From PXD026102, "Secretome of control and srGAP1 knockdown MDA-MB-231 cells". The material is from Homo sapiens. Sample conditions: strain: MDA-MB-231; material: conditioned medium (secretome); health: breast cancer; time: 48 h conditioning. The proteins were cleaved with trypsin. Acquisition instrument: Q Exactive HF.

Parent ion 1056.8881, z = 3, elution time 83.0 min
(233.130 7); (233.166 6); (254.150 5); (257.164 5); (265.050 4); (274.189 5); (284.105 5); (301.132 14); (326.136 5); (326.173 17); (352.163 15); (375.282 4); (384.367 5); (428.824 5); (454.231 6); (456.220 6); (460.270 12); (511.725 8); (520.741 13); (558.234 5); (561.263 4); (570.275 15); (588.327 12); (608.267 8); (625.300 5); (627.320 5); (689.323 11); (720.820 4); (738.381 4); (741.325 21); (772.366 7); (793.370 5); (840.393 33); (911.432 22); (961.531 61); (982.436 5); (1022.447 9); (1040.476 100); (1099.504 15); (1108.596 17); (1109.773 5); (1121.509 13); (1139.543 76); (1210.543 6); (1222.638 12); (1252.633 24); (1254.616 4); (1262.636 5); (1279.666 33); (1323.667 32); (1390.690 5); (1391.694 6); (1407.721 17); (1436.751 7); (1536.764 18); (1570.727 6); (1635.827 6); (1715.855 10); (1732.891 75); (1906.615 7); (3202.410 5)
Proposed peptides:
#1 [+27.9949]-SVHPYEVAEVIALPVEQGNFPYLQWVR [moderate]
#2 S[+27.9949]VHPYEVAEVIALPVEQGNFPYLQWVR [very weak]
The doubt is over which residue is modified.
Source protein: Protein CutA (CUTA, O60888) | Protein's organism: Homo sapiens | Measured neutral mass: 3167.642 Da
Fragment annotation for the first candidate: 274.19 y2, 460.27 y3, 588.33 y4, 961.53 y7, 1108.60 y8, 1222.64 y9, 1279.67 y10, 1407.72 y11, 1536.76 y12, 1635.83 y13, 1732.89 y14, 352.16 b3, 741.33 b6, 840.39 b7, 911.43 b8, 456.22 b8++, 1040.48 b9, 520.74 b9++, 1139.54 b10, 570.28 b10++, 1252.63 b11, 1323.67 b12, 1436.75 b13, 257.16 y2-NH3, 1262.64 y10-NH3, 1390.69 y11-NH3, 1715.86 y14-NH3, 326.17 PVE internal, 454.23 PVEQ internal, 625.30 PVEQGN internal, 689.32 PYEVAE internal, 1391.69 y11-NH3 iso1